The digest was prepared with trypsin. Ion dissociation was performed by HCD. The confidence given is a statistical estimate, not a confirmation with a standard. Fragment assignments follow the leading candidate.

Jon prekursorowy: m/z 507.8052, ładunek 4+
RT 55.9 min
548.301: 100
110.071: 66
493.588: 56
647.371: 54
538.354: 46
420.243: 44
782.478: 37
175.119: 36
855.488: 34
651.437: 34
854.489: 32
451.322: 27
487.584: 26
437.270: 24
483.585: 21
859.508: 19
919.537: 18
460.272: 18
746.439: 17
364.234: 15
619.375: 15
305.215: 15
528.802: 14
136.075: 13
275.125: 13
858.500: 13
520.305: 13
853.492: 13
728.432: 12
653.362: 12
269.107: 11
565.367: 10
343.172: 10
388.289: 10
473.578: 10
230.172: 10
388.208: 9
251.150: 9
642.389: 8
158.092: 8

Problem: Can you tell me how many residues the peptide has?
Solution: Its length is 12 residues.

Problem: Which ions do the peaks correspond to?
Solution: 451.322 = y1 | 538.354 = y2 | 651.437 = y3 | 782.478 = y4 | 919.537 = y5 | 460.272 = y5^2 | 528.802 = y6^2 | 420.243 = b1 | 548.301 = b2 | 647.371 = b3 | 746.439 = b4 | 728.432 = b4-H2O | 520.305 = a2 | 619.375 = a3 | 251.150 = LH internal | 269.107 = HM internal | 275.125 = HH internal | 364.234 = ILH internal | 388.208 = LHH internal | 110.071 = H immonium | 305.215 = whole tag

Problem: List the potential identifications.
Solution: [TMTpro]-DQVVILHHMLSK[TMTpro]
Estimated probability: 99%

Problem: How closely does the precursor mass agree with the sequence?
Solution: The error is +3.4 ppm, given a calculated m/z of 507.8035.